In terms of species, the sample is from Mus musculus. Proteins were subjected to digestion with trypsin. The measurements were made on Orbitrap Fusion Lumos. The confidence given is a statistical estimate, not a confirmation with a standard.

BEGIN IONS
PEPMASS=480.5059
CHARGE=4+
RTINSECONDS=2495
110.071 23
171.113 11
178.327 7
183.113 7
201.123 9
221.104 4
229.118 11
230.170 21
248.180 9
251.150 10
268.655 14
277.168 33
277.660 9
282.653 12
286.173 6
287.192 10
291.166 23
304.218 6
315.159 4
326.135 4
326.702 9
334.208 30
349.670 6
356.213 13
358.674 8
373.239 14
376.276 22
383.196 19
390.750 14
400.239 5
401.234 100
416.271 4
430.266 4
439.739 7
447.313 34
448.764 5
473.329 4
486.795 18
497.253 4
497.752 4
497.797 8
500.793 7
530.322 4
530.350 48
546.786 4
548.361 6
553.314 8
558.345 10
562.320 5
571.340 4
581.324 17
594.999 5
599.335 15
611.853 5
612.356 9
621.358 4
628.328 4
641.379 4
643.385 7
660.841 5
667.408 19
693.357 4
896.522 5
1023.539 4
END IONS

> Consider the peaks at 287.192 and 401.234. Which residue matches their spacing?
Between the peaks lies a gap of 114.042, matching asparagine (N), for which the residue mass is 114.043.

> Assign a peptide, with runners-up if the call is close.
{"[TMT6plex]-GNPTVEVDLHT[Phospho]AK[TMT6plex]": "99%"}

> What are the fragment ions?
mz,ion
401.234,b2+
530.350,y3-H3PO4+
447.313,y2+
334.208,y4-H3PO4++
110.071,Imm-H
376.276,y1+
230.170,whole tag
383.196,y4++
667.408,y4-H3PO4+
581.324,b4-H2O+
599.335,b4+
373.239,a2+
390.750,y5-H3PO4++
229.118,int(VE)
287.192,b1+
251.150,int(LH)
201.123,int(TV)
497.797,y7-H3PO4++
439.739,y5++
183.113,int(TV-H2O)
611.853,y9-H3PO4++
562.320,y8-H3PO4++
660.841,y9++
1023.539,b8-H2O+
497.752,y6++ 13C
571.340,a4+
546.786,y7++
628.328,y3+
497.253,y6++